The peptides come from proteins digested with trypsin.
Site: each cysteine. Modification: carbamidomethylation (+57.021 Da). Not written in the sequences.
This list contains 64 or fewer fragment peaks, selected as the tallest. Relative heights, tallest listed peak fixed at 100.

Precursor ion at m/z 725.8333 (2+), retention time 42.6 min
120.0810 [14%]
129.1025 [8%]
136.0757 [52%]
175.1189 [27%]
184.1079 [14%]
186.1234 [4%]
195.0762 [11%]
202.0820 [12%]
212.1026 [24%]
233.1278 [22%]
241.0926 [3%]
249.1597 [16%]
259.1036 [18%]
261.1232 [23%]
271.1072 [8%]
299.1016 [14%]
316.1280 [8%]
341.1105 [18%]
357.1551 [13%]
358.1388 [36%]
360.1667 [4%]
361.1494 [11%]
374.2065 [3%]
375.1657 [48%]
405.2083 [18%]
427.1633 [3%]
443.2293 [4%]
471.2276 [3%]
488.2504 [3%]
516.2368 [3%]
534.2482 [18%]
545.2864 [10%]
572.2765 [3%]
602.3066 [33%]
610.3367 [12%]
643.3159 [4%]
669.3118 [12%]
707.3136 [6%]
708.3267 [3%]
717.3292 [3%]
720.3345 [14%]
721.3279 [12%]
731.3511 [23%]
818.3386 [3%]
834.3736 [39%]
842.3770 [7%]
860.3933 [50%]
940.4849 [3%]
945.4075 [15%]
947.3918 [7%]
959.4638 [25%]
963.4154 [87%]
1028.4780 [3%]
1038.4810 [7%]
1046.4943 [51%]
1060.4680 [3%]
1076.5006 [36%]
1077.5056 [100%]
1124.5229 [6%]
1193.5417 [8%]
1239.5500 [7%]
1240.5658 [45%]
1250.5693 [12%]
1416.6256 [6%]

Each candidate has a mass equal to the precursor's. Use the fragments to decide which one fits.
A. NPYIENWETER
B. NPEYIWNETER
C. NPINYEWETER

A
Series b and y, matched ions: 10 for A, 6 for B and 6 for C.

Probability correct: 0.99
Ions assigned:
ion	m/z
imm Y	136.0757
y1	175.1189
a2	184.1079
b2-NH3	195.0762
b2	212.1026
internal PY-CO	233.1278
internal PY	261.1232
internal WE	316.1280
b3-H2O	357.1551
b3-NH3	358.1388
internal PYI	374.2065
b3	375.1657
y3	405.2083
b4-NH3	471.2276
b4	488.2504
y4-H2O	516.2368
y4	534.2482
y5	720.3345
y6	834.3736
y7-H2O	945.4075
y7	963.4154
y8	1076.5006